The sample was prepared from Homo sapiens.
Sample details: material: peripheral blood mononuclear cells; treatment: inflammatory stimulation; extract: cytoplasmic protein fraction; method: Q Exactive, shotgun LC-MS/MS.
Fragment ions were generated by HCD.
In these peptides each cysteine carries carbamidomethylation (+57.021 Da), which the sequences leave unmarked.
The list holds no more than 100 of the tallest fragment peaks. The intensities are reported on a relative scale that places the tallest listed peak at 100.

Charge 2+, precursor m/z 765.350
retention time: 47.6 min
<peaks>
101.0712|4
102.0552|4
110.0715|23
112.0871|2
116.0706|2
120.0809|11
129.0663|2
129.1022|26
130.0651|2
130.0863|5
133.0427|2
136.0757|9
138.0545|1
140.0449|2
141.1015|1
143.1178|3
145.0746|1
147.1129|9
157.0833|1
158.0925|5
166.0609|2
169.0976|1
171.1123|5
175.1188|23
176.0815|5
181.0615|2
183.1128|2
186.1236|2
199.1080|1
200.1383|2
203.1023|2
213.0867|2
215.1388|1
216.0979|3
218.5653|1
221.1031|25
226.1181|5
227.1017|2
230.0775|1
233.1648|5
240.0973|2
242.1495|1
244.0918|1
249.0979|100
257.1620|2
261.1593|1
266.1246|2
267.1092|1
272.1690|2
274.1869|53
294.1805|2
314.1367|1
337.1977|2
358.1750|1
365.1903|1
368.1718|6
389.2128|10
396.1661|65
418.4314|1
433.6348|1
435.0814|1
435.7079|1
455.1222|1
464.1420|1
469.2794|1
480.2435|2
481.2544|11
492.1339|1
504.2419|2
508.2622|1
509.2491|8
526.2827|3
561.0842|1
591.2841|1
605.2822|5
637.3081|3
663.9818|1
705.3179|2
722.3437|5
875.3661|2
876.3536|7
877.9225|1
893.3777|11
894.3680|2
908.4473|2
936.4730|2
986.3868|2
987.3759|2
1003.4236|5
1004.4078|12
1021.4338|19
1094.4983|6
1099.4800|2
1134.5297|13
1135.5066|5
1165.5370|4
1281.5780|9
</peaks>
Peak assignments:
  175.1188 y1
  274.1869 y2
  389.2128 y3
  504.2419 y4
  605.2822 y5
  893.3777 y7
  1021.4338 y8
  1281.5780 y10
  249.0979 b2
  396.1661 b3
  509.2491 b4
  637.3081 b5
  158.0925 y1-NH3
  257.1620 y2-NH3
  875.3661 y7-H2O
  876.3536 y7-NH3
  1003.4236 y8-H2O
  1004.4078 y8-NH3
  221.1031 a2
  368.1718 a3
  481.2544 a4
  233.1648 int. FI-CO
  242.1495 int. IQ
  261.1593 int. FI
  101.0712 imm. Q
  110.0715 imm. H
  112.0871 imm. R-NH3
  120.0809 imm. F
  133.0427 imm. C(cam)
Peptide call: (pyro)-QHFIQQCTDDVR, highly likely
Mods: cyclisation to pyroglutamate on the N-terminus | Molecular formula: C64H96N20O22S | Bond coverage: 9 of 11 | Source protein: Coactosin-like protein (COTL1, Q14019) | Position in protein: 46-57 | Residues whose order the peaks leave open: Q1-H2, Q6-C7